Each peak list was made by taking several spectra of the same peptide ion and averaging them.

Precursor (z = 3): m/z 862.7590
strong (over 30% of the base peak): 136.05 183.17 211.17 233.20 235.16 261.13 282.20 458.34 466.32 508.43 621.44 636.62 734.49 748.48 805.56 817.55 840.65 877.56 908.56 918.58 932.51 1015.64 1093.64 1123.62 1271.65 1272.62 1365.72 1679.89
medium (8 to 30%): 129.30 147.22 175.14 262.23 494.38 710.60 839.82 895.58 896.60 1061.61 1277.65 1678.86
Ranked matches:
#1 PIVNGNEALPYFPIEDHVDAYGR, probability 90%
Mods: none
Chemical formula: C118H172N30O36
Theoretical neutral mass: 2585.2551 Da
Intensity explained: 47%
Bond coverage: 8 of 22
Annotated peaks: 175.14 y1; 466.32 y4; 817.55 y7; 932.51 y8; 1061.61 y9; 1271.65 y11; 636.62 y11^2+; 1678.86 y14; 839.82 y14^2+; 211.17 b2; 908.56 b9; 494.38 b10-H2O^2+; 183.17 a2; 282.20 a3; 136.05 immonium Y; 1272.62 y11 M+1; 1679.89 y14 M+1

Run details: Source organism: Zea mays. Peptide fragmentation: HCD. Expect fragment mass errors of up to 0.5 m/z.